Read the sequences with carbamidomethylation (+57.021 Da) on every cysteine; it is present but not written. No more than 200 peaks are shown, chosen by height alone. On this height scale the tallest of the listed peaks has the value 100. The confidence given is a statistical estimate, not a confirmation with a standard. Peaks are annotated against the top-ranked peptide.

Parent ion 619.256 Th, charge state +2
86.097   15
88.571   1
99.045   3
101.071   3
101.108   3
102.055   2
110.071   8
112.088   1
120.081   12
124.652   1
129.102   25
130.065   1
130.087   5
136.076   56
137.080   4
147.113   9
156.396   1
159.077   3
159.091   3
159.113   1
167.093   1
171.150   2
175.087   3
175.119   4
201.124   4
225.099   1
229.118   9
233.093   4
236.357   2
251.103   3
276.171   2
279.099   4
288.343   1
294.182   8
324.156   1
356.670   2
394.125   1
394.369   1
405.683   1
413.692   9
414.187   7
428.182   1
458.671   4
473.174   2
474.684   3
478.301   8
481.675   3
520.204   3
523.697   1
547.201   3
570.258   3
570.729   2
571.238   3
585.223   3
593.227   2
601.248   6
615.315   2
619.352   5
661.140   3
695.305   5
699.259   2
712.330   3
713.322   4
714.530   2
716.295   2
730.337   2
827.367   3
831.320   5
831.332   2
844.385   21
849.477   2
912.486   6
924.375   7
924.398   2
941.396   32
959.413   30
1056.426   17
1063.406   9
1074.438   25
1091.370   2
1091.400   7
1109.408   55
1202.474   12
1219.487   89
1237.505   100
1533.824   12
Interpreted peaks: 86.097 = imm. L/I; 101.108 = imm. K; 120.081 = imm. F; 129.102 = y1-H2O; 130.087 = y1-NH3; 136.076 = imm. Y; 137.080 = imm. Y iso1; 147.113 = y1; 251.103 = a2; 276.171 = y2-H2O; 279.099 = b2; 294.182 = y2; 356.670 = y6-H2O 2+; 394.125 = b3; 413.692 = y7-H2O 2+; 414.187 = y7-NH3 2+; 478.301 = y4; 661.140 = b5; 712.330 = y6-H2O; 713.322 = y6-NH3; 730.337 = y6; 827.367 = y7-NH3; 844.385 = y7; 941.396 = y8-H2O; 959.413 = y8; 1056.426 = y9-H2O; 1063.406 = a9; 1074.438 = y9; 1091.400 = b9; 1237.505 = parent
Suggested sequence: YDDNDVAIFK with a calcium ion in place of two protons (+37.947 Da) (unlocalised)
Certainty: strong, 90%
Other contenders: none in contention
Organism: Flavobacterium johnsoniae | Observed mass: 1236.497 Da

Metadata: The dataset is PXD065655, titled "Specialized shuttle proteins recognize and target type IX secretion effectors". The origin of the sample is Flavobacterium johnsoniae. Experimental condition: strain: CJ1827 (streptomycin-resistant derivative of ATCC 17061); material: cell lysate; medium: Casitone Yeast Extract (CYE); extract: anti-GFP co-immunoprecipitation after DSSO cross-linking. The peptides result from digestion with trypsin. The peptides were measured on Q Exactive Plus. Fragments with a clear isotope pattern were recalculated as singly charged ions.